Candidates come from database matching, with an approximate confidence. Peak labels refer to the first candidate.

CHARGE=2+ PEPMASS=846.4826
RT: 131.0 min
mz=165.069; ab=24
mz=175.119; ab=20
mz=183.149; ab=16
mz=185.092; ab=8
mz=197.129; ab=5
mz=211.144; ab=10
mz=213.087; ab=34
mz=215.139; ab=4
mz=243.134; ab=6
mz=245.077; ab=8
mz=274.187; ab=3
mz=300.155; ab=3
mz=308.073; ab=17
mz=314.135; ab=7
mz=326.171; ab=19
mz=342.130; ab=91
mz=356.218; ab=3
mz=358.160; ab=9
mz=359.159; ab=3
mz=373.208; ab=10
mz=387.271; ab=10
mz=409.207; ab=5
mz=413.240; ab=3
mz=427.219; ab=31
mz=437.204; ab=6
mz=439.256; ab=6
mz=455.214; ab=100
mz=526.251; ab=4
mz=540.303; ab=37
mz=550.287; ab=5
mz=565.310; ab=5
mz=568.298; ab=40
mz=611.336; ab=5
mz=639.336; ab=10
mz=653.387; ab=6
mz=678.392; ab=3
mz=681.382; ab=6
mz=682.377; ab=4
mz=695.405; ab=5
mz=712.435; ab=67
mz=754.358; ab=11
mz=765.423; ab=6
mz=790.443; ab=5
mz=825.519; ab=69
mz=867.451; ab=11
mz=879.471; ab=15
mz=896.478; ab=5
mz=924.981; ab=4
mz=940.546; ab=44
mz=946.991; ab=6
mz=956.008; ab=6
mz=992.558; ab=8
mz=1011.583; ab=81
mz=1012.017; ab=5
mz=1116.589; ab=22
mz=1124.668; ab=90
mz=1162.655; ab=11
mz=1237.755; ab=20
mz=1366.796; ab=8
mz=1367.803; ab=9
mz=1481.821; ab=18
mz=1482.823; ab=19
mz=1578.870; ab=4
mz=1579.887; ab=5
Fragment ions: 175.119 -> y(1) +R, 274.187 -> y(2) +V, 387.271 -> y(3) +L, 712.435 -> y(6) +PVE, 825.519 -> y(7) +I, 940.546 -> y(8) +D, 1011.583 -> y(9) +A, 1124.668 -> y(10) +L, 1237.755 -> y(11) +I, 1366.796 -> y(12) +E, 1481.821 -> y(13) +D, 1578.870 -> y(14) +P, 211.144 -> b(2) +IP, 326.171 -> b(3) +D, 455.214 -> b(4) +E, 568.298 -> b(5) +I, 681.382 -> b(6) +L, 867.451 -> b(8) +AD, 695.405 -> y(6)-17, 437.204 -> b(4)-18, 550.287 -> b(5)-18, 183.149 -> a(2), 427.219 -> a(4), 540.303 -> a(5), 653.387 -> a(6), 185.092 -> internal PD-28, 197.129 -> internal PV, 213.087 -> internal PD, 215.139 -> internal EI-28, 243.134 -> internal EI, 245.077 -> internal DE, 300.155 -> internal LAD, 342.130 -> internal PDE, 356.218 -> internal EIL, 358.160 -> internal DEI, 413.240 -> internal ILAD, 439.256 -> internal IPVE, 639.336 -> internal PDEILA, 1367.803 -> y(12) isotope, 1482.823 -> y(13) isotope
Suggested sequence: IPDEILADIPVELVR (0.99)
Formula: C77H130N18O24
Calculated mass: 1690.9505 Da
Precursor mass error: +0.1 ppm
Backbone bonds with an ion: 12 of 14
Taxon: Ruegeria pomeroyi

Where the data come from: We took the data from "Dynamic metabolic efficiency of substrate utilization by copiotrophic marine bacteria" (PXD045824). The study's record names Alteromonas macleodii and Ruegeria pomeroyi DSS-3. Experimental condition: strain: DSS-3; material: cells; medium: acetate. Digest: trypsin. Acquisition instrument: Orbitrap Fusion.